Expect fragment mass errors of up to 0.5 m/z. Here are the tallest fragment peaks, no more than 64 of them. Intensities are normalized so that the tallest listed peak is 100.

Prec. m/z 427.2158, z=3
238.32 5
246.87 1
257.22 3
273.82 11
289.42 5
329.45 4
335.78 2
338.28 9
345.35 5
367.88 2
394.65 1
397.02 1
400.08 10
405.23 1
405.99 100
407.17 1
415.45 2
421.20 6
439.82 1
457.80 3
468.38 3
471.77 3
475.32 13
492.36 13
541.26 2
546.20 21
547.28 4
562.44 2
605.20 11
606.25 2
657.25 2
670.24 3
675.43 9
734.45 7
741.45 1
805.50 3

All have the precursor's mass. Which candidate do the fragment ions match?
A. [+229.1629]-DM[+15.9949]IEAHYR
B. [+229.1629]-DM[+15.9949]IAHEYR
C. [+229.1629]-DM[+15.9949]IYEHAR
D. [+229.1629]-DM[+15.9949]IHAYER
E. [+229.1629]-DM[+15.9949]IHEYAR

It's A: [+229.1629]-DM[+15.9949]IEAHYR.

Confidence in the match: 0.99
Explained peaks: y3++ = 238.32, y4++ = 273.82, y2 = 338.28, b1 = 345.35, b4++ = 367.88, y7++ = 468.38, b6++ = 471.77, y3 = 475.32, b2 = 492.36, y5 = 675.43, b4 = 734.45, b5 = 805.50